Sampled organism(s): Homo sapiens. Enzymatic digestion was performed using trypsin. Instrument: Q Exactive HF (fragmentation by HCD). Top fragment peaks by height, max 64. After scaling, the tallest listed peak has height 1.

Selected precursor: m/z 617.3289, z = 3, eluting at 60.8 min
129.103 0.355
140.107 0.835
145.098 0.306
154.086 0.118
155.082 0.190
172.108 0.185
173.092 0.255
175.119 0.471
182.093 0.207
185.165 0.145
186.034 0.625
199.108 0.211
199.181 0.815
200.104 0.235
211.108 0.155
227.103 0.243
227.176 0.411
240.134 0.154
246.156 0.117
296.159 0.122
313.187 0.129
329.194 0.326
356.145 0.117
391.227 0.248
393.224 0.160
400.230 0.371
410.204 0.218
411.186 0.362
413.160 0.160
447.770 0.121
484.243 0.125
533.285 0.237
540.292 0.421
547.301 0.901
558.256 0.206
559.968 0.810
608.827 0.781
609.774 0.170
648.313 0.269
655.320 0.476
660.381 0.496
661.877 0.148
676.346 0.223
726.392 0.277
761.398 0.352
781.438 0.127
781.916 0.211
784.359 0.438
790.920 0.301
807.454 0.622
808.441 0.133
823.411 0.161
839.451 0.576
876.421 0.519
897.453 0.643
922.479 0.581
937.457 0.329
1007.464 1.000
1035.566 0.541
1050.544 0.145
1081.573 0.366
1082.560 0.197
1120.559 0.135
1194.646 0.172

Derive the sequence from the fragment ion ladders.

The precursor ion (m/z 617.3289, charge 3+) has a neutral mass of 1848.965 Da.

y series from the C-terminal end, starting value H2O + H+ (19.018):
y1 175.119: +156.101 = R
y2 246.156: +71.037 = A
y3 393.224: +147.068 = F
y4 540.292: +147.068 = F
y5 655.320: +115.028 = D
y6 784.359: +129.039 = E
y7 897.453: +113.094 = L/I
y? 1081.573: +184.120 = a gap that could be A + L/I
y? 1194.646: +113.073 = L/I
Gap between the last y ion and the whole peptide (MH+): 655.33 = an unread stretch

The steps fix {655.33}L{184.120}LEDFFAR, where a mass stands for residues that they leave open. Leu and Ile weigh the same, so both are written L.

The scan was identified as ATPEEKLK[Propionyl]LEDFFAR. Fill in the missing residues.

The gap of 655.33 is ATPEEK, calculated 655.318.
The gap of 184.120 is K[Propionyl], calculated 184.121.
Calculated mass 1848.962 Da; observed 1848.965 Da.

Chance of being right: 85%
Annotated peaks: 559.968: y13+++ | 897.453: y7 | 839.451: y13++ | 655.320: y5 | 175.119: y1 | 784.359: y6 | 540.292: y4 | 1081.573: y8 | 145.098: a2 | 790.920: y12++ | 726.392: y11++ | 173.092: b2 | 781.916: y12-H2O++ | 155.082: b2-H2O | 1194.646: y9 | 393.224: y3 | 661.877: y10++ | 484.243: int(PEEK) | 356.145: int(PEE) | 246.156: y2